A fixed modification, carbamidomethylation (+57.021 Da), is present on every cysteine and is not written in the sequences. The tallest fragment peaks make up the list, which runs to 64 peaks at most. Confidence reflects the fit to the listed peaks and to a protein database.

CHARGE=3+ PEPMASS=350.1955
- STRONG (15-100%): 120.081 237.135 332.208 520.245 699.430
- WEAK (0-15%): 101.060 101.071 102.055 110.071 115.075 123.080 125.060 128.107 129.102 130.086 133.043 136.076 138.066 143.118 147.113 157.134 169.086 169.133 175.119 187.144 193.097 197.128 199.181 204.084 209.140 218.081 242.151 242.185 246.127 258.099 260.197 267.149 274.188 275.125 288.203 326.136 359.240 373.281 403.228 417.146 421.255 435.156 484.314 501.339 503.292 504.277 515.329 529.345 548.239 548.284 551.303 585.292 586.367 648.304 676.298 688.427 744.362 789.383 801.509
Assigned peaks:
ion	m/z
y1 +K	147.113
y2 +I	260.197
y3 +I	373.281
y3²⁺	187.144
y4 +Q	501.339
b2 +HH	275.125
b2²⁺	138.066
b3 +C	435.156
b3²⁺	218.081
b4 +I	548.239
b5 +Q	676.298
b6 +I	789.383
y1-H2O	129.102
y1-NH3	130.086
y2-H2O	242.185
y4-NH3	484.314
b3-H2O	417.146
a4	520.245
a5	648.304
Q immonium	101.071
H immonium	110.071
C(cam) immonium	133.043
Call: HHCIQIIK
Confidence: near certain, 99%
Theoretical neutral mass: 1047.5648 Da | Error: -0.1 ppm | Intensity explained: 34% | Backbone bonds with an ion: 6 of 7 | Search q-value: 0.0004 | Order not fixed by the main ion series: none

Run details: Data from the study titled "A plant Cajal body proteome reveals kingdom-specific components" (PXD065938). The biological source of the sample is Nicotiana benthamiana. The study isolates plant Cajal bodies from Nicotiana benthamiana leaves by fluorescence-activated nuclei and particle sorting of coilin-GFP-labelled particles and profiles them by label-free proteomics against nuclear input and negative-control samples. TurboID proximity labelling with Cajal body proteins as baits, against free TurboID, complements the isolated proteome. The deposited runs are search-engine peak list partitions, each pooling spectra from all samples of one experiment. Digestion of the proteins employed trypsin. These are deconvoluted peaks, so an ion of higher charge, the precursor included, can appear at its 1+ m/z.